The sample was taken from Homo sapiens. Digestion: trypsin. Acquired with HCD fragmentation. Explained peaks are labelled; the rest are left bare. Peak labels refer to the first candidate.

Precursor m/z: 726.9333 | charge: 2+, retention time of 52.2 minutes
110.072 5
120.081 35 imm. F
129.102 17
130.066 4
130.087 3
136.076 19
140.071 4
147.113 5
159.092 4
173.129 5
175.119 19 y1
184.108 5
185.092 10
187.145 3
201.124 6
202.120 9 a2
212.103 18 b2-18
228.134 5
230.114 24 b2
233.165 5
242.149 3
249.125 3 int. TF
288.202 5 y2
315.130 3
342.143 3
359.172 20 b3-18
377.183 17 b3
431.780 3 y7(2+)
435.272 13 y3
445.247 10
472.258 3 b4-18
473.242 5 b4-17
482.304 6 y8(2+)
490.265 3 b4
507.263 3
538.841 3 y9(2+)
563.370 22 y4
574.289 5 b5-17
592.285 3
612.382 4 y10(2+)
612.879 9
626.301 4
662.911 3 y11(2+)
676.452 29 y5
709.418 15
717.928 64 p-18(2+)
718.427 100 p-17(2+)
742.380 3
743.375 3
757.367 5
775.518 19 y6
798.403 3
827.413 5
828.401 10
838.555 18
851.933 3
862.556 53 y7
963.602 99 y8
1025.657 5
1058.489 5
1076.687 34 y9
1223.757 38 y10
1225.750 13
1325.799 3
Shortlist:
1. QTFITSVIKFLR: 99%
Theoretical neutral mass: 1451.8500 Da | Protein match: Acidic mammalian chitinase (CHIA, Q9BZP6) | Location: 117-128 | Taxon: Homo sapiens | Measured neutral mass: 1451.852 Da